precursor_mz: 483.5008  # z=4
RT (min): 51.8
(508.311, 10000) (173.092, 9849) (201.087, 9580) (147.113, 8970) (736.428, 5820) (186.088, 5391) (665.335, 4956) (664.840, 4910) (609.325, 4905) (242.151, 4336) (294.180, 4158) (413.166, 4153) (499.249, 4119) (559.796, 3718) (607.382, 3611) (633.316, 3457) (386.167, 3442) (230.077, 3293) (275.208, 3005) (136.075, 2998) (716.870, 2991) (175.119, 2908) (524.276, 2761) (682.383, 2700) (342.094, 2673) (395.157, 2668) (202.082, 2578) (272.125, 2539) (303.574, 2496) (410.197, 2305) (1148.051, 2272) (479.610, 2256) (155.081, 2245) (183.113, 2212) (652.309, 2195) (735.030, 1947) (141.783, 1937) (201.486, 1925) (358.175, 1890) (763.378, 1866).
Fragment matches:
147.113 y(1)
275.208 y(2)
524.276 y(8) 2+
559.796 y(9) 2+
609.325 y(10) 2+
716.870 y(12) 2+
201.087 b(2)
272.125 b(3)
386.167 b(4)
499.249 b(5)
633.316 b(12) 2+
664.840 y(11)-NH3 2+
173.092 a(2)
186.088 AN internal
136.075 Imm-Y
Shortlist:
1. AEANLSQVADH[Oxidation]LDYIKK (tentative)
Precursor neutral mass: 1929.974 Da

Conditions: The biological material was derived from Bos taurus. Experimental condition: strain: German Holstein; material: kidney cortex and medulla; medium: total mixed ration, 15% crude protein. Peptides were produced with trypsin as the protease. MS/MS acquired on Q Exactive HF.